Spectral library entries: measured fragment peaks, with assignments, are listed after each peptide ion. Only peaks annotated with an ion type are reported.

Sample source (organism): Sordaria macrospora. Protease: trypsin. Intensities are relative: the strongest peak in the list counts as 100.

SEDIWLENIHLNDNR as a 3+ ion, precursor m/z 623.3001
1406.691 = 10 "y11-NH3"; 1124.541 = 21 "y9"; 995.501 = 30 "y8"; 881.460 = 14 "y7"; 768.376 = 83 "y6"; 631.317 = 40 "y5"
619.315 = 6 "y10^2"; 562.774 = 3 "y9^2"; 554.264 = 6 "y9-NH3^2"; 518.233 = 17 "y4"; 480.223 = 20 "internal HLND"; 415.198 = 13 "internal DIW"
357.177 = 4 "internal LEN"; 332.109 = 100 "b3"; 314.097 = 3 "b3-H2O"; 300.170 = 16 "internal IW"; 289.162 = 67 "y2"; 272.175 = 15 "internal IW-CO"
272.137 = 5 "y2-NH3"; 245.078 = 5 "internal ED"; 244.093 = 3 "internal EN"; 229.118 = 28 "internal DI"; 217.082 = 53 "b2"; 201.124 = 38 "internal DI-CO"
199.070 = 2 "b2-H2O"; 189.087 = 49 "a2"; 175.119 = 4 "y1"; 159.092 = 41 "imm(W)"
Conf.: 99%